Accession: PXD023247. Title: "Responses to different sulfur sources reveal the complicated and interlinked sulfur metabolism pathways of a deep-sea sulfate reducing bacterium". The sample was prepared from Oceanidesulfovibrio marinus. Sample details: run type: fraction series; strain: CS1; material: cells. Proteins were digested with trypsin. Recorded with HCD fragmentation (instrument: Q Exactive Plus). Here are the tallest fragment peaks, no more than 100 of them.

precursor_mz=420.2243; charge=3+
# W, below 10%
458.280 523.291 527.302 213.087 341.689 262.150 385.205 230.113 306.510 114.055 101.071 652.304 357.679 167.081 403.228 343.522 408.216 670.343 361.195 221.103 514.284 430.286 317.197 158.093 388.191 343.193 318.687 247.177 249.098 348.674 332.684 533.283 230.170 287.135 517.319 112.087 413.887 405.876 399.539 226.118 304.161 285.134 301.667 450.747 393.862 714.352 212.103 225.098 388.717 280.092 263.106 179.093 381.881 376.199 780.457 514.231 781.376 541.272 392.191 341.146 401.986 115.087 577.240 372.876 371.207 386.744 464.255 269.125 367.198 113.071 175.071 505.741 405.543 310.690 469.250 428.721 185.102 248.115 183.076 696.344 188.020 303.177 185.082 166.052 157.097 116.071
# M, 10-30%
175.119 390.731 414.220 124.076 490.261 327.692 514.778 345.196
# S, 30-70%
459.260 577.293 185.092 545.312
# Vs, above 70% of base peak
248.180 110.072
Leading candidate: (tmt)-DISHSSVER
Conf.: 99%
Not ruled out: nothing close
Chemical formula: C49[13C]4H88N15[15N]O19
Precursor error: -0.4 ppm
Matched intensity: 42%
Cleavages seen: 8 of 8
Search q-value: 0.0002
Protein's organism: Oceanidesulfovibrio marinus
Precursor neutral mass: 1257.651 Da
Order not fixed by the main ion series: none
Assignments: 110.072 imm H | 577.293 y5 | 545.312 b3 | 175.119 y1 | 414.220 precursor-H2O³⁺ | 490.261 y4 | 345.196 b1 | 458.280 b2 | 527.302 b3-H2O | 341.689 b4²⁺ | 385.205 b5²⁺ | 357.679 y6²⁺ | 403.228 y3 | 430.286 a2 | 158.093 y1-NH3 | 348.674 y6-H2O²⁺ | 332.684 b4-H2O²⁺ | 230.170 intact tag | 287.135 y2-NH3 | 517.319 a3 | 112.087 imm R-NH3 | 304.161 y2 | 714.352 y6 | 225.098 internal SH | 376.199 b5-H2O²⁺ | 392.191 y7-H2O²⁺ | 175.071 internal SS | 469.250 b7-H2O²⁺ | 428.721 b6²⁺ | 696.344 y6-H2O